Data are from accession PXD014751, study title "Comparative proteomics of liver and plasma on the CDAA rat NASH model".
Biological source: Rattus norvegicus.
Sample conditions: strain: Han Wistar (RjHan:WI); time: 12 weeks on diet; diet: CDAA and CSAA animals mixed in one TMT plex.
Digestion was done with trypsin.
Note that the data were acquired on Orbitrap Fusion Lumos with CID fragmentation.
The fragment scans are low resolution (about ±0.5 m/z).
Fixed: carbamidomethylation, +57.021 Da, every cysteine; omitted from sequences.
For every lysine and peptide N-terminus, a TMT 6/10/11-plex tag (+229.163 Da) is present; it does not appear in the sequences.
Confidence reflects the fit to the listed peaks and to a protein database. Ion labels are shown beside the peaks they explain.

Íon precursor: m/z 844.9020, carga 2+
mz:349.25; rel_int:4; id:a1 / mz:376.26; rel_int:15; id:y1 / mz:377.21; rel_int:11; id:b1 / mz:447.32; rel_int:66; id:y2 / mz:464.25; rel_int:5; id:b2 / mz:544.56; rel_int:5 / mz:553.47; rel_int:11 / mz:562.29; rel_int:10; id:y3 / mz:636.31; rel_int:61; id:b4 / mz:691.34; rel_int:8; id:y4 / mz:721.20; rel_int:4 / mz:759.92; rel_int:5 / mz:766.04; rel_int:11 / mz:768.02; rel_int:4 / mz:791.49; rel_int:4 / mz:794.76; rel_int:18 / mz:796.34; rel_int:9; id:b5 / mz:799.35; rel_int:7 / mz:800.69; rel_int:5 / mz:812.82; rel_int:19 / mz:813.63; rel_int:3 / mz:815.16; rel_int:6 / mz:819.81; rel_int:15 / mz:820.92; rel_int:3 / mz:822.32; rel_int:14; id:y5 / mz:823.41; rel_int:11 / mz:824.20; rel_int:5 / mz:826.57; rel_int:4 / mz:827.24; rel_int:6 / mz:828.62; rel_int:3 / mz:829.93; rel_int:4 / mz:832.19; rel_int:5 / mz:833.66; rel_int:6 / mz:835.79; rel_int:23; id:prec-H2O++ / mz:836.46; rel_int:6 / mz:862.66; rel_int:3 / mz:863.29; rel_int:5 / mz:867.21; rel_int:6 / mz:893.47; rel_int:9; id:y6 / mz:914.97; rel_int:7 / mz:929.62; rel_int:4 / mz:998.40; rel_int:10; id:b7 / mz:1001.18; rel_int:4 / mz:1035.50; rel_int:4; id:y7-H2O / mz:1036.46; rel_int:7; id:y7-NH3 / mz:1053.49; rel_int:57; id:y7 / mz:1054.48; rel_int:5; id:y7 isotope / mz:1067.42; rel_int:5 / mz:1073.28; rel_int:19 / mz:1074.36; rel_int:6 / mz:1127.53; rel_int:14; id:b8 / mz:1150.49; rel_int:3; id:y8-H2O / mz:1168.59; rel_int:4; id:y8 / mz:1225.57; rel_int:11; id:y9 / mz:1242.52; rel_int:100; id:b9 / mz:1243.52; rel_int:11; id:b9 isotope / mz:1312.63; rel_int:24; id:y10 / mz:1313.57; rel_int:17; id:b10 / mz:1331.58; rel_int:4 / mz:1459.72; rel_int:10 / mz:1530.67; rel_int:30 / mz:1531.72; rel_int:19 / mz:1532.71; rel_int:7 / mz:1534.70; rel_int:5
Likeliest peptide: FSGDCAMEDAK
How sure: 99%
Mods: only the fixed ones
Calculated mass: 1687.7951 Da
Matched intensity: 62%
Bonds covered: 10 of 10
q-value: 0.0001
Order not fixed by the main ion series: none